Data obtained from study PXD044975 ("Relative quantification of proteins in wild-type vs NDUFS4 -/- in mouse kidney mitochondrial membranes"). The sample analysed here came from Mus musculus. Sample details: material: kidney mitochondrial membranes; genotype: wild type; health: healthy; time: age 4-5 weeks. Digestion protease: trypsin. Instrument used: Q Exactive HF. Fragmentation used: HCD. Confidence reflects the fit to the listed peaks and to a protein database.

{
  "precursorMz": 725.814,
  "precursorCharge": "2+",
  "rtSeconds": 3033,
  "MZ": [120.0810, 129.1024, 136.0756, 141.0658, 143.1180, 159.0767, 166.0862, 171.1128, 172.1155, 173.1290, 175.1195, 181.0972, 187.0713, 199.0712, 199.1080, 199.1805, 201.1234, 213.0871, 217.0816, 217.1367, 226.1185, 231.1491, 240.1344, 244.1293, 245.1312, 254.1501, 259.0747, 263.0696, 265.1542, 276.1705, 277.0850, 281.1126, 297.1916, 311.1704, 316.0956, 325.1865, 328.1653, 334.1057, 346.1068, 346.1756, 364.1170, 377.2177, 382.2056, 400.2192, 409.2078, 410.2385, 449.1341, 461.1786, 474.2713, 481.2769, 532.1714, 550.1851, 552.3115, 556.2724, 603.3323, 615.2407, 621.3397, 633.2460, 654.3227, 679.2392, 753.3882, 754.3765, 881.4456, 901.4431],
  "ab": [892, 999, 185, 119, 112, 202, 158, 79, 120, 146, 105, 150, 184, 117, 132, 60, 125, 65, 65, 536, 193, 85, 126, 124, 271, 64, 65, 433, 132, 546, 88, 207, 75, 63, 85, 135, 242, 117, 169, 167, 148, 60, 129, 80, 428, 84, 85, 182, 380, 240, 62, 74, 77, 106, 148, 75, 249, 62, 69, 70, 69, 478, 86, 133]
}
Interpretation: GEM[Oxidation]DTFPTFKFD (high)
Mods: oxidation on M3; Calculated monoisotopic mass: 1449.6122 Da; Share of listed intensity explained: 39%; Bond coverage: 8 of 11; Species: Mus musculus; Precursor neutral mass: 1449.613 Da; Specificity: one end was not made by the enzyme; Stretches of unproven order: G1-E2, P7-T8, F11-D12
Annotation: 281.1126 [y(2)]; 409.2078 [y(3)]; 556.2724 [y(4)]; 754.3765 [y(6)]; 901.4431 [y(7)]; 187.0713 [b(2)]; 334.1057 [b(3)]; 449.1341 [b(4)]; 550.1851 [b(5)]; 316.0956 [b(3)-18]; 532.1714 [b(5)-18]; 679.2392 [b(6)-18]; 159.0767 [a(2)]; 328.1653 [internal TFP-18]; 346.1068 [internal M[Oxidation]DT-18]; 346.1756 [internal TFP]; 364.1170 [internal M[Oxidation]DT]; 377.2177 [internal TFK]; 474.2713 [internal PTFK]; 621.3397 [internal PTFKF]; 120.0810 [immonium F]